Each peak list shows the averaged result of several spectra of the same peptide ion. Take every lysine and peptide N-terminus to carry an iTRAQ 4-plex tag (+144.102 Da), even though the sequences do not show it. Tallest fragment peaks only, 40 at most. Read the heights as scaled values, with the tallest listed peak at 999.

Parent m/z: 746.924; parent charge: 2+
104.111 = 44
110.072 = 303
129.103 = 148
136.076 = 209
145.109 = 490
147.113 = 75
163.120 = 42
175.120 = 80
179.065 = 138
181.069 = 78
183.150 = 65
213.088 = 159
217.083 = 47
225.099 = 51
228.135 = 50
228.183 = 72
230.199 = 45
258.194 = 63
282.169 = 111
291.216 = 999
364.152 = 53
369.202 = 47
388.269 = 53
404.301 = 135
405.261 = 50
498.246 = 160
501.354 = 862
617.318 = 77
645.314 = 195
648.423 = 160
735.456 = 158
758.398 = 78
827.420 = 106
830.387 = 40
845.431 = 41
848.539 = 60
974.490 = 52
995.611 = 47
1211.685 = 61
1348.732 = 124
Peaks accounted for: imm(H) 110.07, tag ion 145.11, int(SE) 217.08, b1 282.17, y1 291.22, int(SEF) 364.15, b2 369.20, y2 404.30, b3 498.25, y3 501.35, a4 617.32, b4 645.31, y4 648.42, y5 735.46, b5 758.40, b6-H2O 827.42, b6 845.43, y6 848.54, b7-H2O 974.49, y7 995.61, y9 1211.69
First choice: HSEFISFPIK
Match probability: 99%
Modified residues: only the fixed ones | Formula: C66[13C]6H109N15[15N]2O17 | Theoretical neutral mass: 1491.8329 Da

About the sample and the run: The biological source of the sample is Plasmodium falciparum. Fragmentation by HCD.